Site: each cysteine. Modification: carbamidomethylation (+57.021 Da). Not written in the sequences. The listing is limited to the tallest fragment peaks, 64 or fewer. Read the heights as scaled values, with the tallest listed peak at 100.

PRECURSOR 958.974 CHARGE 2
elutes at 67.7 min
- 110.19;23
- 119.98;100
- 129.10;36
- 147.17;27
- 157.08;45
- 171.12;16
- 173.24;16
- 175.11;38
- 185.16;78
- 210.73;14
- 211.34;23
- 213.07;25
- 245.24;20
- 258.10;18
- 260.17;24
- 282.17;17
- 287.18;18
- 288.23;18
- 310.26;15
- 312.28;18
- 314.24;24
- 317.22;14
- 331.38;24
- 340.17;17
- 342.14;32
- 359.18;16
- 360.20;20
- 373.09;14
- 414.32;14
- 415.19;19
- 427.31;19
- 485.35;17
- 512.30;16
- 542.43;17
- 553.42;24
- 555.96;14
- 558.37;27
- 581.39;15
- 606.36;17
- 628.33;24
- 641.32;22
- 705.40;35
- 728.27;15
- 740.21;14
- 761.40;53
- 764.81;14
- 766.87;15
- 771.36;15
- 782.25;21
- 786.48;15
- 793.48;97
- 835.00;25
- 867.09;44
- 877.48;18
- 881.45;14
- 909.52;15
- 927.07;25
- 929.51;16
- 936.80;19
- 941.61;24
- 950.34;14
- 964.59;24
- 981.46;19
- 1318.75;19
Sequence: ALFPDETDSHVVQM(ox)ALK
Match probability: 0.90
Modifications: oxidation on M14
Monoisotopic mass: 1915.9350 Da
Bonds covered: 8 of 16
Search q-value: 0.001
Taxon: Salmonella phage
Precursor neutral mass: 1915.933 Da
Peaks accounted for:
- 110.19;23 (H immonium)
- 119.98;100 (F immonium)
- 129.10;36 (y1-H2O)
- 147.17;27 (y1)
- 157.08;45 (a2)
- 171.12;16 (?)
- 173.24;16 (?)
- 175.11;38 (?)
- 185.16;78 (b2)
- 210.73;14 (?)
- 211.34;23 (?)
- 213.07;25 (?)
- 245.24;20 (?)
- 258.10;18 (?)
- 260.17;24 (y2)
- 282.17;17 (?)
- 287.18;18 (?)
- 288.23;18 (?)
- 310.26;15 (?)
- 312.28;18 (?)
- 314.24;24 (b3-H2O or y3-NH3)
- 317.22;14 (?)
- 331.38;24 (y3)
- 340.17;17 (?)
- 342.14;32 (?)
- 359.18;16 (?)
- 360.20;20 (?)
- 373.09;14 (?)
- 414.32;14 (?)
- 415.19;19 (?)
- 427.31;19 (?)
- 485.35;17 (?)
- 512.30;16 (?)
- 542.43;17 (?)
- 553.42;24 (?)
- 555.96;14 (?)
- 558.37;27 (?)
- 581.39;15 (?)
- 606.36;17 (y5)
- 628.33;24 (?)
- 641.32;22 (?)
- 705.40;35 (y6)
- 728.27;15 (?)
- 740.21;14 (?)
- 761.40;53 (?)
- 764.81;14 (?)
- 766.87;15 (?)
- 771.36;15 (?)
- 782.25;21 (?)
- 786.48;15 (y7-H2O)
- 793.48;97 (y14^2)
- 835.00;25 (?)
- 867.09;44 (y15^2)
- 877.48;18 (?)
- 881.45;14 (?)
- 909.52;15 (?)
- 927.07;25 (?)
- 929.51;16 (?)
- 936.80;19 (?)
- 941.61;24 (y8)
- 950.34;14 (?)
- 964.59;24 (?)
- 981.46;19 (?)
- 1318.75;19 (?)

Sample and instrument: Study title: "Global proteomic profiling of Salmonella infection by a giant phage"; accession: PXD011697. Organism(s): Salmonella phage SPN3US. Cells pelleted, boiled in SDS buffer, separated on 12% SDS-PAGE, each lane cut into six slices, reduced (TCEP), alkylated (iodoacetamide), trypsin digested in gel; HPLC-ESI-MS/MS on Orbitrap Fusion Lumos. The sample: material: cells; medium: M9CA medium with glucose. Cleaved with trypsin. Instrument used: Orbitrap Fusion Lumos. Fragment masses are of low resolution, good to about 0.5 m/z.